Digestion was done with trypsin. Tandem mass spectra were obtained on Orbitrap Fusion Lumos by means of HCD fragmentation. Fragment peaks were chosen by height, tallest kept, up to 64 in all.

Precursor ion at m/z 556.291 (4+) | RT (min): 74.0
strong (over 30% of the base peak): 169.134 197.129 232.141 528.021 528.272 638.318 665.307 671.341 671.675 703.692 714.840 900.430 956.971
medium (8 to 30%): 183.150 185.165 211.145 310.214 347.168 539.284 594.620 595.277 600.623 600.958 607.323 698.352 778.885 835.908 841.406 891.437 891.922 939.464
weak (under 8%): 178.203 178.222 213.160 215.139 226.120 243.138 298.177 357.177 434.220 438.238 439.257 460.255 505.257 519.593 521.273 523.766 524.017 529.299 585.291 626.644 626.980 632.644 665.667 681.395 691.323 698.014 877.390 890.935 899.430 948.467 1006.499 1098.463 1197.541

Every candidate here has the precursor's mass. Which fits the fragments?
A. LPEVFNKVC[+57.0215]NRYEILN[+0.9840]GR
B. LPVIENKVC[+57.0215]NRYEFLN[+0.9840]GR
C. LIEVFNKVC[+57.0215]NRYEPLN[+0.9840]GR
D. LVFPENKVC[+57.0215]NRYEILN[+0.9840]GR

B. The b and y ions that match come to 8 for A, 22 for B, 4 for C and 5 for D.

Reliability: very high, 99%
Fragment annotation: internal PV-CO at 169.134 | a2 at 183.150 | internal VI-CO at 185.165 | internal PV at 197.129 | b2 at 211.145 | internal VI at 213.160 | y2 at 232.141 | b3 at 310.214 | y3 at 347.168 | internal IEN at 357.177 | internal NRY at 434.220 | internal PVIE at 439.257 | y4 at 460.255 | y12^3 at 519.593 | y17^4 at 528.021 | y8^2 at 528.272 | b13^3 at 539.284 | y9^2 at 585.291 | y14^3 at 600.623 | y14^3 M+1 at 600.958 | y5 at 607.323 | y15^3 at 638.318 | y10^2 at 665.307 | y16^3 at 671.341 | y16^3 M+1 at 671.675 | internal PVIENK at 681.395 | y17^3 at 703.692 | y11^2 at 714.840 | y12^2 at 778.885 | y13^2 at 835.908 | y14-NH3^2 at 891.922 | y7 at 899.430 | y14^2 at 900.430 | y15-NH3^2 at 948.467 | y15^2 at 956.971 | y16^2 at 1006.499